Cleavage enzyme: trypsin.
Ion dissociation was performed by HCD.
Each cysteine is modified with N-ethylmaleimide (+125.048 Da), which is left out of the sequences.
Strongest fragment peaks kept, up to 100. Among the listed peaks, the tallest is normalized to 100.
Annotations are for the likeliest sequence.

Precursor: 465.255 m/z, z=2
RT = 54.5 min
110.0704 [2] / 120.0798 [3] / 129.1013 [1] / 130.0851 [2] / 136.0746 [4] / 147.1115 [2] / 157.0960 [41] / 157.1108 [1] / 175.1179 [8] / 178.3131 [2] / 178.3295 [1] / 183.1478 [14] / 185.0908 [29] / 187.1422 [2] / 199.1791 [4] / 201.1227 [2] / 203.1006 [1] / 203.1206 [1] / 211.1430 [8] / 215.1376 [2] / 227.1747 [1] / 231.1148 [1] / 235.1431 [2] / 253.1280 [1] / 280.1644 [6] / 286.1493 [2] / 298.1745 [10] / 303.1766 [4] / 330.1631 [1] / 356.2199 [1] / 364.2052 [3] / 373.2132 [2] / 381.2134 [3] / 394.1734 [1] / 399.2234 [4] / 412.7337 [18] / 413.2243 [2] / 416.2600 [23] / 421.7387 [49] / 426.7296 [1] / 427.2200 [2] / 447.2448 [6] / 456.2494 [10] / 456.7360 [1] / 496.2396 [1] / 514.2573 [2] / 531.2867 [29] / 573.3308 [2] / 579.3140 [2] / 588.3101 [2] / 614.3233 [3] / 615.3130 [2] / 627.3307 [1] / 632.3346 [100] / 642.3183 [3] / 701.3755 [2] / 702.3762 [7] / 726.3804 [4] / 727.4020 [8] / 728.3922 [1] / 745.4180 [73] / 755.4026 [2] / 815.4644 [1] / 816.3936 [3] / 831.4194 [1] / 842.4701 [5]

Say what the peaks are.
157.0960 is a_2 | 175.1179 is y_1 | 183.1478 is int. PL-CO | 185.0908 is b_2 | 187.1422 is int. LT-CO | 211.1430 is int. PL | 215.1376 is int. LT | 280.1644 is b_3-H2O | 286.1493 is y_2-NH3 | 298.1745 is b_3 | 303.1766 is y_2 | 330.1631 is int. LTD | 364.2052 is y_6-H2O^2 | 373.2132 is y_6^2 | 381.2134 is b_4-H2O | 399.2234 is b_4 | 412.7337 is y_7-H2O^2 | 413.2243 is y_7-NH3^2 | 416.2600 is y_3 | 421.7387 is y_7^2 | 427.2200 is int. PLTD | 456.2494 is parent-H2O^2 | 456.7360 is parent-NH3^2 | 496.2396 is b_5-H2O | 531.2867 is y_4 | 614.3233 is y_5-H2O | 615.3130 is y_5-NH3 | 627.3307 is b_6 | 632.3346 is y_5 | 727.4020 is y_6-H2O | 728.3922 is y_6-NH3 | 745.4180 is y_6 | 842.4701 is y_7

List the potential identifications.
- SPLTDLQR, probability 99%